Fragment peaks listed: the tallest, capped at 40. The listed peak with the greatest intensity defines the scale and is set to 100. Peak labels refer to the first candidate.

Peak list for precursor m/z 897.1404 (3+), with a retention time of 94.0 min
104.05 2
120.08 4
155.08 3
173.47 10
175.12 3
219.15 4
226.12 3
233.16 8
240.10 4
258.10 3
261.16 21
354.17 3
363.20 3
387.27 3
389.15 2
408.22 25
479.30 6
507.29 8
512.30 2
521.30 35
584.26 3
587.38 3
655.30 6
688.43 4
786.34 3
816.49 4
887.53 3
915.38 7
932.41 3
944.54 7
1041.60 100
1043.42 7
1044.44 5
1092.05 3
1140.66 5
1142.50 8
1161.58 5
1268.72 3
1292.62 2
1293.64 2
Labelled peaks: y1 at 175.12 | y3 at 387.27 | y5 at 587.38 | y6 at 688.43 | y7 at 816.49 | y8 at 887.53 | y9 at 944.54 | y10 at 1041.60 | y10++ at 521.30 | y11 at 1140.66 | y12 at 1268.72 | y22++ at 1092.05 | b2 at 261.16 | b3 at 408.22 | b4 at 507.29 | b12 at 1161.58 | b13 at 1292.62 | y10-H2O++ at 512.30 | a2 at 233.16 | a4 at 479.30 | internal PG at 155.08 | internal PGA at 226.12 | internal EQ-H2O at 240.10 | internal EQ at 258.10 | internal PGAQ at 354.17 | internal MEQ at 389.15 | imm(M) at 104.05 | imm(F) at 120.08 | b13 isotope at 1293.64
Ranking:
- IFFVPAAGGTEAMEQVPGAQTSIVLR - firm
Modified residues: none | Calculated monoisotopic mass: 2688.3945 Da | Bonds covered: 15 of 25 | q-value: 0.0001 | Observed mass: 2688.399 Da | Order not fixed by the main ion series: I1-F2, P5-A12, S22-I23, V24-L25

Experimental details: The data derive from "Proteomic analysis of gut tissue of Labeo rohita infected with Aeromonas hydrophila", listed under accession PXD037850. The analysed material came from Labeo rohita. Experimental condition: material: intestine tissue; treatment: vehicle (PBS injection); time: 48 hours post infection. Proteolysis was carried out with trypsin. Instrument = Orbitrap Fusion; fragmentation = HCD.